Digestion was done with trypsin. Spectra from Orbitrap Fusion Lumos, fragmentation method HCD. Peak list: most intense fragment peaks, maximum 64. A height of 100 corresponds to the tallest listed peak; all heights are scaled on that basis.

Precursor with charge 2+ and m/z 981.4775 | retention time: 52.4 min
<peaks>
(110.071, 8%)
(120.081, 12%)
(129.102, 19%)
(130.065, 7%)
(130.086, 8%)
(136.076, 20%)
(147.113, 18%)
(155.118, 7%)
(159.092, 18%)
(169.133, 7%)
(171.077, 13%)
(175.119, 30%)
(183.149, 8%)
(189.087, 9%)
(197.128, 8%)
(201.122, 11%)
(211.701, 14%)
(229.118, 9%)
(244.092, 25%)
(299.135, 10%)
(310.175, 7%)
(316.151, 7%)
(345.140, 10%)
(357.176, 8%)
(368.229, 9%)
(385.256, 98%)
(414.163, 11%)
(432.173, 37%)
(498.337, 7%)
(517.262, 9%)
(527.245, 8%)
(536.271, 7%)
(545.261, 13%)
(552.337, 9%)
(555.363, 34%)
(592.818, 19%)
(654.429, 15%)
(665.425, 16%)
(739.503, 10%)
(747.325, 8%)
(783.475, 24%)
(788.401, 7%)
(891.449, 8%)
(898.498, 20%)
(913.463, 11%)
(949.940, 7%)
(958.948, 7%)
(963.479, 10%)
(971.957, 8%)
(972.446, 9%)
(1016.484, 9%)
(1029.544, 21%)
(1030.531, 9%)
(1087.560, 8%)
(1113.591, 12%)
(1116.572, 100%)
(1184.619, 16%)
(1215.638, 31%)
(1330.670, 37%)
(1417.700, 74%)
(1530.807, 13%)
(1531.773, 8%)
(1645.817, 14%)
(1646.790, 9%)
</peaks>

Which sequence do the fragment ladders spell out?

The uncharged mass of the precursor at m/z 981.4775 (2+) is 1960.940 Da.

In the y series, reading runs from the C-terminus and begins at water plus a proton (19.018):
y1 175.119: +156.101 = R
y3 385.256: +210.137 = possibly L/I + P
y4 498.337: +113.081 = L/I
y5 555.363: +57.026 = G
y6 654.429: +99.066 = V
y7 783.475: +129.046 = E
y8 898.498: +115.023 = D
y9 1029.544: +131.046 = M
y10 1116.572: +87.028 = S
y11 1215.638: +99.066 = V
y12 1330.670: +115.032 = D
y13 1417.700: +87.030 = S
y15 1645.817: +228.117 = possibly D + L/I, or E + V
From the end of the y ladder to the whole peptide (MH+): 316.13 = a gap, left open

For the b series, read from the N-terminus and start from a proton (1.007):
b2 189.087: +188.080 = possibly G + M, or S + T
b4 432.173: +243.086 = possibly D + Q, or E + N, or G + W
b5 545.261: +113.088 = L/I
b7 747.325: +202.064 = possibly A + M, or C + V, or D + S

Joining the ladders at b 189.087 and y 1645.817: 128.05 = Q
Joining the ladders at b 432.173 and y 1645.817: 115.04 = D

Sequence with mass gaps: (188.080 Da)QDLSDVSMDEVGL(210.137 Da)R. L = Leu or Ile.

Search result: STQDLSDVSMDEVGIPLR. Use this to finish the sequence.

188.080: ST, 188.080 by calculation
210.137: PL, 210.137 by calculation
Whole peptide: calculated 1960.941 Da, measured 1960.940.

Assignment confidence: high, 99%
Peak assignments: 175.119 -> y1, 385.256 -> y3, 498.337 -> y4, 555.363 -> y5, 654.429 -> y6, 783.475 -> y7, 898.498 -> y8, 1029.544 -> y9, 1116.572 -> y10, 1215.638 -> y11, 1330.670 -> y12, 1417.700 -> y13, 1645.817 -> y15, 189.087 -> b2, 432.173 -> b4, 545.261 -> b5, 747.325 -> b7, 368.229 -> y3-NH3, 171.077 -> b2-H2O, 299.135 -> b3-H2O, 414.163 -> b4-H2O, 527.245 -> b5-H2O, 517.262 -> a5, 201.122 -> int LS, 229.118 -> int DL, 244.092 -> int QD, 316.151 -> int DLS, 345.140 -> int TQD, 357.176 -> int QDL